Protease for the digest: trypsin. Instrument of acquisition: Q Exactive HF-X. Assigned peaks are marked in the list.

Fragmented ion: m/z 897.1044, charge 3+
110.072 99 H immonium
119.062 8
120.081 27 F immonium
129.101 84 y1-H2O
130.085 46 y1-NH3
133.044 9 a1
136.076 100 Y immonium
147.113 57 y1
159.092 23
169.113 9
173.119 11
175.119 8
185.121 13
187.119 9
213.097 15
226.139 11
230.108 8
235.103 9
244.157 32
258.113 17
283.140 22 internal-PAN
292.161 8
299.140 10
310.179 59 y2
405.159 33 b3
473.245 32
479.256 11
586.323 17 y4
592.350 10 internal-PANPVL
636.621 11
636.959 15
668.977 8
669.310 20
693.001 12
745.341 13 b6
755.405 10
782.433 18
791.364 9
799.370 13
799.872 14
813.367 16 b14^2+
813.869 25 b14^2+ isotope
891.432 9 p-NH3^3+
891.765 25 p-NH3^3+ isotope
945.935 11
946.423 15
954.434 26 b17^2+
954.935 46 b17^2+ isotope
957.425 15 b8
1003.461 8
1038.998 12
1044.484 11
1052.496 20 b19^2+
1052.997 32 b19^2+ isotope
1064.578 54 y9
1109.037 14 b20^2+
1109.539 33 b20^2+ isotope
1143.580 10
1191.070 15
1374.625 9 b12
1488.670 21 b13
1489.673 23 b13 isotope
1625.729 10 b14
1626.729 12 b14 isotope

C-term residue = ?
Lysine, written K.

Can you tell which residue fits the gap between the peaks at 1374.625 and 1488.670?
The residue matching the gap of 114.045 is asparagine (N), residue mass 114.043.

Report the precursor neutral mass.
It comes to 2688.291 Da, via (m/z − 1.00728) × 3.

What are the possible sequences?
C[+57.0215]PFPSRPDNGFVNHPANPVLYYK
Assignment confidence: 0.99

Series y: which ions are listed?
y1, y2, y4 and y9.

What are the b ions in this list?
b3, b6, b8, b12, b13, b14, b17, b19 and b20.